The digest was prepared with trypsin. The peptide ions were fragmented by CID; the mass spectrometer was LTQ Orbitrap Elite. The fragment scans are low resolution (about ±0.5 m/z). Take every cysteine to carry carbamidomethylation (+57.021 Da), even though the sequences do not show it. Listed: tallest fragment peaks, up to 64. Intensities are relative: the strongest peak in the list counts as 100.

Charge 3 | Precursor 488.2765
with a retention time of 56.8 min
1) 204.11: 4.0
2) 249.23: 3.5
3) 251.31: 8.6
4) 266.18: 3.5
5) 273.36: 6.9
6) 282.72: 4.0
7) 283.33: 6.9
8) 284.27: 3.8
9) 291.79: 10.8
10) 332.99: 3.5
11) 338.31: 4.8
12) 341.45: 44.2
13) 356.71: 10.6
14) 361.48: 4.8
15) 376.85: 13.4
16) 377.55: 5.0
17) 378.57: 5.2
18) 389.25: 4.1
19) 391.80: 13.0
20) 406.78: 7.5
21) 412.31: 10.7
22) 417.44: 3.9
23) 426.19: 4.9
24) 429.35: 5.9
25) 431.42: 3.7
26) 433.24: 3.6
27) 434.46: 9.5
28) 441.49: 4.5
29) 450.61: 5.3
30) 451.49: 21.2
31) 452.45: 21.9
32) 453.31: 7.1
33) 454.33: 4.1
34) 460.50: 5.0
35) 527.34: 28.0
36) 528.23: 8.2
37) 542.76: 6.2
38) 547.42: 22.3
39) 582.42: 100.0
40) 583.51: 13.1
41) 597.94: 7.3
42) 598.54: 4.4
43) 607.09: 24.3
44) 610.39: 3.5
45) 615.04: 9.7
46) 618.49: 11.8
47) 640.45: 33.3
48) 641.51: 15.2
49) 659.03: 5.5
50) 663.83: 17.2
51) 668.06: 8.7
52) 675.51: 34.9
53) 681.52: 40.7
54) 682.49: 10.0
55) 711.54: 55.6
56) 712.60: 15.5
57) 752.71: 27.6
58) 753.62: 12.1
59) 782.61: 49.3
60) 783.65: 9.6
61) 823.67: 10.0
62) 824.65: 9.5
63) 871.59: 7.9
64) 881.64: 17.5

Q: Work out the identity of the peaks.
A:
mz,ion
251.31,b(2)
291.79,y(5)++
341.45,y(6)++ or y(3)
376.85,y(7)++
391.80,b(7)++
412.31,y(8)++
441.49,b(8)++
527.34,b(4)
528.23,b(4) isotope
582.42,y(5)
583.51,y(5) isotope
607.09,y(11)++
640.45,b(5)
641.51,b(5) isotope
659.03,b(12)++
663.83,y(12)++
681.52,y(6)
682.49,y(6) isotope
711.54,b(6)
712.60,b(6) isotope
752.71,y(7)
753.62,y(7) isotope
782.61,b(7)
783.65,b(7) isotope
823.67,y(8)
881.64,b(8)

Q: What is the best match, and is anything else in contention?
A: {"HLEFLAAVLQHGK": "very strong, 99%"}

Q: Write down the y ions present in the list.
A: y5, y6, y7, y8, y11 and y12.

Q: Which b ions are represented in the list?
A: b2, b4, b5, b6, b7, b8 and b12.

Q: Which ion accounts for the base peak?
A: The peak at m/z 582.42 is assigned to y(5), which represents the last 5 residues (LQHGK), charge 1+.

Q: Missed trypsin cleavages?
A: No missed sites.